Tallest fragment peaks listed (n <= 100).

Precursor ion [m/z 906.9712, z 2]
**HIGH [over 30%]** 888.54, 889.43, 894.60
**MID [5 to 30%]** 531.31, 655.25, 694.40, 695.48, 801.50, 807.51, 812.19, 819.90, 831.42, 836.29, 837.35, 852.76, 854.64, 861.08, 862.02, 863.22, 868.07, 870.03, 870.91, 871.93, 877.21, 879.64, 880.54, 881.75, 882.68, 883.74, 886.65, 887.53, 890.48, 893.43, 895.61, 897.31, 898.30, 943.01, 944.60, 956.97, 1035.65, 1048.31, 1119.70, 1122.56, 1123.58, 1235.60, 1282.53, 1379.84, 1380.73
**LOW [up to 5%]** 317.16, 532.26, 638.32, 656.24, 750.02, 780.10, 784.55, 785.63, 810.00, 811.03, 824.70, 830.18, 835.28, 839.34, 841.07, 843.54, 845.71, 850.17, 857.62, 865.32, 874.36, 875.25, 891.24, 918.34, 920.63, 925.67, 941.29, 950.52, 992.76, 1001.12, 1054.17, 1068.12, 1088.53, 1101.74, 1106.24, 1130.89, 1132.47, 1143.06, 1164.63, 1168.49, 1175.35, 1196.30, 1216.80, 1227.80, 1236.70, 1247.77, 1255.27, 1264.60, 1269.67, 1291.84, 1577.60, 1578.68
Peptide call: SSASTGSISDLLYTLAAR
Match confidence: good
Next best: -
Molecular formula: C77H129N21O29; Precursor mass error: +0.7 ppm; Intensity explained: 16%; Bonds covered: 8 of 17; Protein: HECT-type E3 ubiquitin transferase (CHLRE_01g012450v5, A0A2K3E5J0); Protein positions: 1962-1979; Precursor neutral mass: 1811.928 Da; Residues the ladder does not order: S1-T5, G6-I8, T14-L15, A16-R18
Identified fragments:
317.16 y3
531.31 y5
532.26 y5 M+1
694.40 y6
695.48 y6 M+1
807.51 y7
893.43 b10
920.63 y8
1035.65 y9
1119.70 b12
1122.56 y10
1123.58 y10 M+1
1264.60 b13-H2O
1282.53 b13
1379.84 y13
1380.73 y13 M+1

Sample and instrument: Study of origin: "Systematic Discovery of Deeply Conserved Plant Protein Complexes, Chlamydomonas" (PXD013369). The sample material stems from Chlamydomonas reinhardtii. Recorded for this sample: run type: fraction series; strain: UTEX 2337 (cell wall-less); material: whole cells; extract: nuclear extract (CelLytic PN kit); method: size exclusion fractionation (BioSep-SEC-s4000), Orbitrap Fusion; fraction: 14. The digesting enzyme was trypsin. MS2 resolution: low (0.5 m/z tolerance).